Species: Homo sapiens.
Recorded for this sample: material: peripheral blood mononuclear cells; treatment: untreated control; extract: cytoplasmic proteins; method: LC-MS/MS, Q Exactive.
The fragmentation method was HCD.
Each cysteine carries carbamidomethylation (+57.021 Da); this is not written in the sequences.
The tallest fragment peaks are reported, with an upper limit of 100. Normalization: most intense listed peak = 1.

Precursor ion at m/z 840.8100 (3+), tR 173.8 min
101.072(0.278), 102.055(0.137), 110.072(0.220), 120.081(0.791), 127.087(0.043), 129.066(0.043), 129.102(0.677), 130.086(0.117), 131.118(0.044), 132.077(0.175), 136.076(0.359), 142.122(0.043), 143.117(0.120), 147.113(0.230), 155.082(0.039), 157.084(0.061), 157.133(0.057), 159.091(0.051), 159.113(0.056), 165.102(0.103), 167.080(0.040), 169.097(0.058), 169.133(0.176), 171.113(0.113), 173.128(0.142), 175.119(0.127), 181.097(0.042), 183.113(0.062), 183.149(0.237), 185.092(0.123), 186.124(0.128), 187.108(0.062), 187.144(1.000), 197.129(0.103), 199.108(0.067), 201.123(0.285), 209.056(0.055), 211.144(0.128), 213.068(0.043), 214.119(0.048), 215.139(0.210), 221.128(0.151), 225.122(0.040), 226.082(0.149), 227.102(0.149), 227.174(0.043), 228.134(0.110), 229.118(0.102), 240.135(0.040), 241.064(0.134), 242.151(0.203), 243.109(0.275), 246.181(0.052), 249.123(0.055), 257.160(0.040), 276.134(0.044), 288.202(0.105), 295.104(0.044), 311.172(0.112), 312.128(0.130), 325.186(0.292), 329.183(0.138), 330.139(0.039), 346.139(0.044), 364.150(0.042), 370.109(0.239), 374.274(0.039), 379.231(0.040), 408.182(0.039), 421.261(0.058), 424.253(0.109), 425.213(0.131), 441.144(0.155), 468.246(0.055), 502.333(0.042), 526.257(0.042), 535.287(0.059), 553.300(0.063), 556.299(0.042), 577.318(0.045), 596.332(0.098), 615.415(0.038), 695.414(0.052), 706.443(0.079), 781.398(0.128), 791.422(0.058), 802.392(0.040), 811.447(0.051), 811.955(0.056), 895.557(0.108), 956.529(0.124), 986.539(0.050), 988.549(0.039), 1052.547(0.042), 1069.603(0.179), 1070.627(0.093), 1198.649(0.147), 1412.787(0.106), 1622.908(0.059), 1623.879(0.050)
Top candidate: TINQSLLQPLNVEIDPEIQKVK via the M+1 peak (80%); alternatively TINQSLLQPLN(deam)VEIDPEIQKVK (10%)
Protein: Keratin, type II cytoskeletal 1 (KRT1, P04264); Position in protein: 156-177; Taxon: Homo sapiens; Measured neutral mass: 2519.408 Da (M+1 peak)
Assigned peaks for the leading candidate: a2 at 187.144, y1-18 at 129.102, internal-PLN at 325.186, imm Q at 101.072, y1 at 147.113, b2 at 215.139, y10 at 1198.649, b3 at 329.183, imm E at 102.055, internal-NQS-18 at 312.128, y8 at 956.529, y1-17 at 130.086, b3-18 at 311.172, internal-PLNV at 424.253, b2-18 at 197.129, y7^2 at 421.261, y14^2 isotope at 811.955, internal-PEIQ at 468.246, y2 at 246.181, y14^2 at 811.447, b5-18 at 526.257, y4 at 502.333, y3 at 374.274, internal-NQS at 330.139, y5 at 615.415